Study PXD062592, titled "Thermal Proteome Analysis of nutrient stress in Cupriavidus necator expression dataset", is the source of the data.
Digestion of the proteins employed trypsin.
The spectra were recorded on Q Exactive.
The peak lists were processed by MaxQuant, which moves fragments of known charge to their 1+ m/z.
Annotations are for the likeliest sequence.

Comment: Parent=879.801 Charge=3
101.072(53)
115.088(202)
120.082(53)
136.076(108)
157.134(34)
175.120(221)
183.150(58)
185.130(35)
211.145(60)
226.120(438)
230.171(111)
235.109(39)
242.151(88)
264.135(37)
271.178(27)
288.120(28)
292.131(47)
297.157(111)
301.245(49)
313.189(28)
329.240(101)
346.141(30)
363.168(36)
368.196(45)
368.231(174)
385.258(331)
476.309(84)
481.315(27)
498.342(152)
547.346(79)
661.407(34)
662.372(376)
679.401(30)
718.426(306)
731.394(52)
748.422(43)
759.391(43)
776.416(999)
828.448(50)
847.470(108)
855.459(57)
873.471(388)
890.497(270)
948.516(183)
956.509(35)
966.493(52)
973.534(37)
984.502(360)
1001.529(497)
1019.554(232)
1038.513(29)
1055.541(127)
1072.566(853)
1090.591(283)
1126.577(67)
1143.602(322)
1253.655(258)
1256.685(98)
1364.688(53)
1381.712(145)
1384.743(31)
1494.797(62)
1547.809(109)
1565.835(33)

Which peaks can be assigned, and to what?
| m/z | ion |
|---|---|
| 101.072 | imm(Q) |
| 120.082 | imm(F) |
| 136.076 | imm(Y) |
| 157.134 | internal AL-CO |
| 175.120 | y1 |
| 183.150 | internal LP-CO |
| 185.130 | internal AL |
| 211.145 | internal LP |
| 226.120 | internal PQ |
| 230.171 | cleaved tag |
| 235.109 | internal YA |
| 242.151 | internal LQ |
| 264.135 | internal QY-CO |
| 271.178 | y2-NH3 |
| 288.120 | internal TEG |
| 292.131 | internal QY |
| 297.157 | internal PQA |
| 301.245 | a1 |
| 313.189 | internal ALQ |
| 329.240 | b1 |
| 363.168 | internal QYA |
| 368.196 | internal PQAA |
| 368.231 | y3-NH3 |
| 385.258 | y3 |
| 476.309 | b2 |
| 481.315 | y4-NH3 |
| 498.342 | y4 |
| 547.346 | b3 |
| 661.407 | y5 |
| 662.372 | b4 |
| 718.426 | y6 |
| 748.422 | a5 |
| 759.391 | b5-NH3 |
| 776.416 | b5 |
| 847.470 | y7 |
| 855.459 | b6-H2O |
| 873.471 | b6 |
| 948.516 | y8 |
| 973.534 | a7 |
| 984.502 | b7-NH3 |
| 1001.529 | b7 |
| 1019.554 | y9 |
| 1055.541 | b8-NH3 |
| 1072.566 | b8 |
| 1090.591 | y10 |
| 1126.577 | b9-NH3 |
| 1143.602 | b9 |
| 1253.655 | y11 |
| 1256.685 | b10 |
| 1364.688 | y12-NH3 |
| 1381.712 | y12 |
| 1384.743 | b11 |
| 1494.797 | y13 |
| 1547.809 | b12 |
| 1565.835 | y14 |

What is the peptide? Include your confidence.
(tmt)-VFADNPQAALQYAATEGYLPLR
Estimated confidence: almost certain, 99%

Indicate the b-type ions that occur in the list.
b1, b2, b3, b4, b5, b6, b7, b8, b9, b10, b11 and b12.